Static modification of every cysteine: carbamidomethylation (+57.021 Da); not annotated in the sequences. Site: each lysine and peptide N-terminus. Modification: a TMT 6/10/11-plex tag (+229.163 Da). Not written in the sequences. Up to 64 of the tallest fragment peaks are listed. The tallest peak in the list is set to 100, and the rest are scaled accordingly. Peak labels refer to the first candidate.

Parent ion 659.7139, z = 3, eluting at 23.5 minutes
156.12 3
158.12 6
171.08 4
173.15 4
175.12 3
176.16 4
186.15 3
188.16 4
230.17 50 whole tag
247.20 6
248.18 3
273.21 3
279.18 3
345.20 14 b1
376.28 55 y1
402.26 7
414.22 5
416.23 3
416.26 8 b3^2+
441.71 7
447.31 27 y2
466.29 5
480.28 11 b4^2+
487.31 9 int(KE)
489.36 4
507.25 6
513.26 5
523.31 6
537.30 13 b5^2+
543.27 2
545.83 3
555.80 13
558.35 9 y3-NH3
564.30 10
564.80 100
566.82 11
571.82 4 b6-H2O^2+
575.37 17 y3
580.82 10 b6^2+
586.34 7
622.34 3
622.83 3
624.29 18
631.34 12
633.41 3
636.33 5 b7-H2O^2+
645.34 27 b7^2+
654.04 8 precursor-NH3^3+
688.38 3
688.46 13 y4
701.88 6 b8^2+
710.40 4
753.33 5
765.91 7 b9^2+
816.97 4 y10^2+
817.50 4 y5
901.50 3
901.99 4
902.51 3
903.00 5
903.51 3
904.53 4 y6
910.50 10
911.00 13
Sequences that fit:
  DKEQNSELQAK (confidence 0.99)
Modified residues: only the fixed ones
Formula: C76[13C]12H148N19[15N]3O28
Precursor error: +2.6 ppm
Share of listed intensity explained: 48%
Bonds covered: 9 of 10
Taxon: Mus musculus

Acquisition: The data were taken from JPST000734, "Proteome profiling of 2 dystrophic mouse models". In terms of species, the sample is from Mus musculus. Sample details: strain: C57BL/6 background; material: tibialis anterior muscle; health: mixed: healthy and Duchenne muscular dystrophy models; time: 16 weeks of age; multiplexed genotypes: wild type, mdx, mdx52 (3 mice each); fraction: IEF fraction 59. The sample was digested using trypsin. Acquired on Q Exactive with HCD.